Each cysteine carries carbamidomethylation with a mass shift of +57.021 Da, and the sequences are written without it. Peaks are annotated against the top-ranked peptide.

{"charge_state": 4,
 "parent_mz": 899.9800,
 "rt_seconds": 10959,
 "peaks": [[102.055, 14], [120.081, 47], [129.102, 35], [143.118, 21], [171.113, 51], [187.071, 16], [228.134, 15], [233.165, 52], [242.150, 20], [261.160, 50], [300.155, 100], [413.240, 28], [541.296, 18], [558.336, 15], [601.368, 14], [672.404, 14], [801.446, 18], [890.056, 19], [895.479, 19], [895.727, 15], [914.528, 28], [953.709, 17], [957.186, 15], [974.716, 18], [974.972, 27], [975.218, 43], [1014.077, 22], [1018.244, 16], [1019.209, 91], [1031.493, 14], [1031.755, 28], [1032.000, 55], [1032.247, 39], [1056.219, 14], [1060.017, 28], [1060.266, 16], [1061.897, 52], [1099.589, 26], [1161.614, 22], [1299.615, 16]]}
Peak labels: 601.368 is y6; 672.404 is y7; 801.446 is y8; 914.528 is y9; 957.186 is y26^3+; 1019.209 is y28^3+; 1061.897 is y29^3+; 1099.589 is y30^3+; 1161.614 is y32^3+; 171.113 is b2; 300.155 is b3; 413.240 is b4; 541.296 is b5; 129.102 is y1-H2O; 143.118 is a2; 895.479 is prec-NH3^4+; 187.071 is GE internal; 242.150 is LQ internal; 102.055 is E immonium; 895.727 is prec-NH3^4+ M+1
Best match: LGELQGEAASREDTICLLQNEKIILEAALQAAK isolated at M+1
How sure: 60%
Could also be: LGELQGEAASREDTICLLQN(deam)EKIILEAALQAAK 15%; LGELQGEAASREDTICLLQ(deam)NEKIILEAALQAAK 15%

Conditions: The sample was taken from Homo sapiens. Conditions of this sample: strain: K562; material: cytoplasmic fraction; extract: total protein; method: nanoLC-MS/MS Q Exactive Plus, data-dependent; fraction: unfractionated. Digested with trypsin. Peptide fragmentation: HCD.